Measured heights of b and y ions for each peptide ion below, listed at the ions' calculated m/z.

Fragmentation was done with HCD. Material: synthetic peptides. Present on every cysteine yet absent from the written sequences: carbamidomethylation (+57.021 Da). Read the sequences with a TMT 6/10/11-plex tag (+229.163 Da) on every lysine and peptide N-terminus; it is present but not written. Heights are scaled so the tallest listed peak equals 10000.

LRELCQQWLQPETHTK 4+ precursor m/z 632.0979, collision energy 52
-----
250.181: 1100 "b2^2"
307.695: 800 "y3^2"
314.703: 1700 "b3^2"
343.254: 1300 "b1"
358.219: 200 "y4^2"
371.245: 1100 "b4^2"
376.276: 7402 "y1"
422.740: 100 "y5^2"
451.260: 2900 "b5^2"
477.323: 10000 "y2"
499.355: 600 "b2"
515.289: 5298 "b6^2"
579.319: 7900 "b7^2"
614.382: 1200 "y3"
628.398: 600 "b3"
672.358: 700 "b8^2"
715.430: 700 "y4"
741.482: 300 "b4"
844.473: 300 "y5"
901.513: 600 "b5"
1029.571: 1400 "b6"
1157.630: 1300 "b7"
-----

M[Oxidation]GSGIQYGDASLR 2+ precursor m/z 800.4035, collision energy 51
-----
175.119: 10000 "y1"
288.203: 1801 "y2"
375.235: 900 "y3"
377.206: 200 "b1"
434.227: 200 "b2"
446.272: 7900 "y4"
455.225: 100 "y8^2"
521.259: 300 "b3"
561.299: 400 "y5"
578.281: 1100 "b4"
618.321: 500 "y6"
691.365: 300 "b5"
781.384: 500 "y7"
909.442: 100 "y8"
1079.548: 600 "y10"
1223.601: 300 "y12"
-----

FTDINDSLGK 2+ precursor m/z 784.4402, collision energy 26
-----
376.276: 1400 "y1"
377.239: 3501 "b1"
433.297: 3401 "y2"
478.286: 1600 "b2"
546.381: 900 "y3"
593.313: 10000 "b3"
633.413: 9902 "y4"
706.397: 2200 "b4"
748.440: 1700 "y5"
820.440: 1300 "b5"
862.483: 2800 "y6"
935.467: 8799 "b6"
975.567: 7402 "y7"
1022.499: 1200 "b7"
1090.594: 1700 "y8"
1135.583: 1700 "b8"
1191.642: 3601 "y9"
1192.605: 1899 "b9"
-----

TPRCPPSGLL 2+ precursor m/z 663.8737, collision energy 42
-----
132.102: 1600 "y1"
245.186: 1000 "y2"
331.218: 6201 "b1"
421.231: 1600 "b5^2"
469.758: 1300 "b6^2"
486.292: 1400 "y5"
498.768: 500 "y9^2"
513.274: 1400 "b7^2"
541.784: 5498 "b8^2"
583.345: 10000 "y6"
598.326: 1700 "b9^2"
743.376: 600 "y7"
996.530: 5601 "y9"
1082.561: 1600 "b8"
-----

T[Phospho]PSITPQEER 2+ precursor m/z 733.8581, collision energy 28
-----
175.119: 1000 "y1"
304.162: 1600 "y2"
411.184: 10000 "b1"
658.315: 1000 "y5"
708.353: 400 "b4"
759.363: 1200 "y6"
809.401: 400 "b5"
872.447: 400 "y7"
959.479: 200 "y8"
1034.512: 100 "b7"
1056.532: 9600 "y9"
1163.555: 300 "b8"
1292.597: 200 "b9"
-----

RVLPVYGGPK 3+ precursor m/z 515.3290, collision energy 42
-----
193.639: 3401 "b1^2"
237.168: 3601 "y2^2"
243.174: 1000 "b2^2"
265.679: 400 "y3^2"
299.716: 2300 "b3^2"
348.242: 10000 "b4^2"
375.721: 300 "y5^2"
376.276: 5498 "y1"
386.271: 2000 "b1"
397.776: 3601 "b5^2"
473.328: 5000 "y2"
479.308: 900 "b6^2"
485.340: 900 "b2"
507.819: 1100 "b7^2"
530.350: 3601 "y3"
536.329: 700 "b8^2"
587.371: 9302 "y4"
598.424: 1600 "b3"
750.435: 4399 "y5"
794.545: 2000 "b5"
849.503: 600 "y6"
946.556: 500 "y7"
957.608: 300 "b6"
1014.630: 600 "b7"
1071.651: 600 "b8"
-----

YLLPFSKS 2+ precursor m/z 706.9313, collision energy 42
-----
393.234: 10000 "b1"
463.308: 1200 "y2"
506.318: 9102 "b2"
550.340: 2100 "y3"
619.402: 4299 "b3"
697.408: 800 "y4"
716.454: 100 "b4"
794.461: 6499 "y5"
863.523: 200 "b5"
907.545: 1000 "y6"
1020.629: 400 "y7"
-----

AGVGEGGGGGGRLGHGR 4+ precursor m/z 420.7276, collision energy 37
-----
175.119: 1400 "y1"
185.103: 200 "y3^2"
232.140: 900 "y2"
270.488: 200 "y8^3"
289.495: 2000 "y9^3"
301.207: 1300 "b1"
308.502: 1500 "y10^3"
327.509: 400 "y11^3"
358.229: 8901 "b2"
369.199: 900 "y3"
376.717: 700 "y7^2"
405.228: 3101 "y8^2"
426.221: 1801 "y4"
433.739: 5200 "y9^2"
457.297: 7002 "b3"
462.250: 6001 "y10^2"
490.760: 4900 "y11^2"
514.319: 10000 "b4"
519.271: 10000 "y12^2"
539.305: 1300 "y5"
583.792: 700 "y13^2"
612.303: 700 "y14^2"
643.361: 1300 "b5"
700.383: 200 "b6"
-----